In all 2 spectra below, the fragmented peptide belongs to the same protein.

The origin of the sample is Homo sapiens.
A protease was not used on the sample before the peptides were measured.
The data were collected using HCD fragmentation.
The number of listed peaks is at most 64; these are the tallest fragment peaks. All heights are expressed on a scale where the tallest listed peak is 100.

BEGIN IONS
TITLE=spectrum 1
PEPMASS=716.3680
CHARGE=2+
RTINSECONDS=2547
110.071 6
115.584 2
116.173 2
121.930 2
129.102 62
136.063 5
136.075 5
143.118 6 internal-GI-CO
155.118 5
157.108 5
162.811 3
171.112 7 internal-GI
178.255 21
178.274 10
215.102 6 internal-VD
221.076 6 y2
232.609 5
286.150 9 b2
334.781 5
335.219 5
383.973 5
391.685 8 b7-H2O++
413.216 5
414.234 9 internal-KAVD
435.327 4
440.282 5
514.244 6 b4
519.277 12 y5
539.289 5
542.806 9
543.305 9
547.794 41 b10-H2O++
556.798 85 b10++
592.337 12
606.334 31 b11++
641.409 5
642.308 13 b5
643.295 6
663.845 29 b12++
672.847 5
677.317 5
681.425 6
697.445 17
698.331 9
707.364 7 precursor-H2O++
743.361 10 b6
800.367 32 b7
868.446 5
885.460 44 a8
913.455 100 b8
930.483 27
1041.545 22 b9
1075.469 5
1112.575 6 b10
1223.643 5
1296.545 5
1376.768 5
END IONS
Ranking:
1. REPMQTGIKAVDS 99%

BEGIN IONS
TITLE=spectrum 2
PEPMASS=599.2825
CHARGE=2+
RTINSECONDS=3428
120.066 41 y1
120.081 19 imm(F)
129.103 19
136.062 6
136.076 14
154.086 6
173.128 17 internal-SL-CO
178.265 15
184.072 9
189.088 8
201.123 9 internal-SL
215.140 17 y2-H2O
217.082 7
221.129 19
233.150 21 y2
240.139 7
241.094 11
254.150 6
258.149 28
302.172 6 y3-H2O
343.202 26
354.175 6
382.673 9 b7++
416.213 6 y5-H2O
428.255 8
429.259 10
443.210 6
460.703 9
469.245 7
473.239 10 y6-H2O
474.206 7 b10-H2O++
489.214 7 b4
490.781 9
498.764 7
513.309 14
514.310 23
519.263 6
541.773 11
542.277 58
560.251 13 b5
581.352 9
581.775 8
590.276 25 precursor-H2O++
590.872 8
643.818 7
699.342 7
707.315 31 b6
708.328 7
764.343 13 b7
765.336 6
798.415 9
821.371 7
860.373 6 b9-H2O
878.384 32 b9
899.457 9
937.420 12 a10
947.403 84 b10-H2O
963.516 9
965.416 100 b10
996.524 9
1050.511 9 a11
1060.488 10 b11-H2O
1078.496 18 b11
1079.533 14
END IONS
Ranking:
1. KMNDAFGGGSLT 99%

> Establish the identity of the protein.
ATP synthase F(1) complex subunit alpha, mitochondrial (ATP5F1A, P25705).

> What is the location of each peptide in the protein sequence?
REPMQTGIKAVDS (186-198), KMNDAFGGGSLT (354-365).

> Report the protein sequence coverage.
In residues: 25 of 553, or 5%.